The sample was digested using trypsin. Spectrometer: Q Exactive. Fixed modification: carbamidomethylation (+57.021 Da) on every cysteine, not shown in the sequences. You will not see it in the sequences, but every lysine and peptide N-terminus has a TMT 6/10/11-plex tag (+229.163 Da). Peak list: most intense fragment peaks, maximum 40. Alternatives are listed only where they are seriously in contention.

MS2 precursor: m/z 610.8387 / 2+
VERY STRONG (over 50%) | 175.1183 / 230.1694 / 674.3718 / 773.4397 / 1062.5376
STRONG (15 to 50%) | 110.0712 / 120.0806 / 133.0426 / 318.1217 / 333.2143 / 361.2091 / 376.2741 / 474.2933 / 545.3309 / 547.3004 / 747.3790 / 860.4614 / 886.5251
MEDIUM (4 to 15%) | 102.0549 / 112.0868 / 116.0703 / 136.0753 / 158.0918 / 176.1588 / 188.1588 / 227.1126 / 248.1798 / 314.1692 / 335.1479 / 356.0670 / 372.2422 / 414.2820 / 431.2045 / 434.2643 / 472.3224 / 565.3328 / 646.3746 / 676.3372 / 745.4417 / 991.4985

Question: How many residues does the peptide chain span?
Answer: Peptide length = 8 residues.

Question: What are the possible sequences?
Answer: MIAEVLCR
Estimated confidence: 99%

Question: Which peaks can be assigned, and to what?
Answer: 102.0549 [immonium E]; 112.0868 [immonium R-NH3]; 133.0426 [immonium C(cam)]; 158.0918 [y1-NH3]; 175.1183 [y1]; 230.1694 [tag ion]; 314.1692 [int(IAE)]; 318.1217 [y2-NH3]; 333.2143 [a1]; 335.1479 [y2]; 361.2091 [b1]; 431.2045 [y3-NH3]; 474.2933 [b2]; 545.3309 [b3]; 547.3004 [y4]; 646.3746 [a4]; 674.3718 [b4]; 676.3372 [y5]; 745.4417 [a5]; 747.3790 [y6]; 773.4397 [b5]; 860.4614 [y7]; 886.5251 [b6]

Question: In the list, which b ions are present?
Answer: b1, b2, b3, b4, b5 and b6.